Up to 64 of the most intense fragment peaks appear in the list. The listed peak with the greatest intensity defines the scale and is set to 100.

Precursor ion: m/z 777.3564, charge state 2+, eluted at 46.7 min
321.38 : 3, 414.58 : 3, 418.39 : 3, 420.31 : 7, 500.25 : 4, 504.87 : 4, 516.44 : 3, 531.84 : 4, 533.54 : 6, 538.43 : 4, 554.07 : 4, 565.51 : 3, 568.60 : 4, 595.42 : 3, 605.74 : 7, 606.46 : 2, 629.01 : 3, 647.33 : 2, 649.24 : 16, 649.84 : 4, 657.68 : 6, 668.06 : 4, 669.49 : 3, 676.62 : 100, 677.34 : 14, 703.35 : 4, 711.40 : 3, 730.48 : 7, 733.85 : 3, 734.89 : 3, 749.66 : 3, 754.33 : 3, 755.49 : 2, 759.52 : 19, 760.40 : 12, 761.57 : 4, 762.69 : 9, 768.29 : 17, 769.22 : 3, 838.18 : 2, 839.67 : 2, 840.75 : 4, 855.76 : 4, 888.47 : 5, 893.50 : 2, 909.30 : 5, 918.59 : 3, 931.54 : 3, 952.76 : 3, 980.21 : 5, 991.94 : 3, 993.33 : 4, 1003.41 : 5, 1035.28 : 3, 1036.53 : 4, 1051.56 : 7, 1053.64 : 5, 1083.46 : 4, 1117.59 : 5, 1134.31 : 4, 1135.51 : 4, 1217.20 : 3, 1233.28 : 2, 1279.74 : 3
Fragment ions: y3+ +SSK 321.38, y4+ +V 420.31, y5+ +I 533.54, y11++ 676.62, y5-NH3+ 516.44, b8-H2O+ 1003.41, b9-NH3+ 1117.59, precursor-H2O++ 768.29
Interpretation: DSPC(+57.02)WNNFIVSSK
Confidence: 0.90
Other possibilities: nothing close
Modified residues: carbamidomethylation on C4; Molecular formula: C68H100N18O22S; Matched intensity: 36%; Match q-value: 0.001; Measured neutral mass: 1552.698 Da; Order not shown by the fragments: D1-S2, P3-F8, S11-K13

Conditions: Taxon: Verticillium longisporum. Proteolysis was carried out with trypsin. Instrument and fragmentation method: LTQ Orbitrap Velos, CID. Fragment tolerance: 0.5 m/z.